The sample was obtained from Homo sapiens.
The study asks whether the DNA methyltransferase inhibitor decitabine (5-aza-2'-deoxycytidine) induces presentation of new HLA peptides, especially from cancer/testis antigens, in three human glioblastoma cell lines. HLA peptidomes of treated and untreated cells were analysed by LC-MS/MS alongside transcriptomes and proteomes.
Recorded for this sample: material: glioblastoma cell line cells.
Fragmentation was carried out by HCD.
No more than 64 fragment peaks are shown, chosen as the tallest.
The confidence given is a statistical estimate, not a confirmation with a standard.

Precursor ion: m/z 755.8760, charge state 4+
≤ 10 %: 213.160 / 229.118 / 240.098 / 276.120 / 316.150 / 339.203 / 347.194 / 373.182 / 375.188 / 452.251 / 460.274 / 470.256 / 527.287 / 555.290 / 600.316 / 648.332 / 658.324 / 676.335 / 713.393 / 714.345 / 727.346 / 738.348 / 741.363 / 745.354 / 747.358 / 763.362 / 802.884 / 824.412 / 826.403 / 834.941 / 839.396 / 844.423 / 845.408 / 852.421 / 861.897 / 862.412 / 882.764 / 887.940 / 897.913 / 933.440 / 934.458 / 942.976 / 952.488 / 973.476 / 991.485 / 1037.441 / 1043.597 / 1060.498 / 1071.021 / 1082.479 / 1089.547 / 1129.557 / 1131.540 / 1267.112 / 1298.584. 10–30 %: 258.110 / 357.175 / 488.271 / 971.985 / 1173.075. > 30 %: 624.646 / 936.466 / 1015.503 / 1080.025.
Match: TSSVLGMSVESAPAVEEEKGEELEQKEK
Chance of being right: 99%
Mods: none
Chemical formula: C126H210N32O51S
Error: +6.8 ppm
Share of listed intensity explained: 78%
Taxon: Homo sapiens
Peak annotations:
y16^2 936.47
y19^2 1080.03
y18^2 1015.50
y16^3 624.65
y17^2 971.99
b4-18 357.18
y21^2 1173.08
b3-18 258.11
b5 488.27
y20^2 1129.56
b4 375.19
y14^2 852.42
y19-18^2 1071.02
b8-18 745.35
y15^2 887.94
y13^2 802.88
b11-18 1060.50
b7 676.34
y24^3 882.76
b9-18 844.42
internal SVE 316.15
b8 763.36
a5 460.27
y9 1089.55
internal VE 229.12
b7-18 658.32
a4 347.19
y10-18^2 600.32
y23^2 1267.11
b6-18 527.29
b10-18 973.48
internal APAV 339.20
y17^3 648.33
b3 276.12
b10 991.49
b12-18 1131.54
internal VL 213.16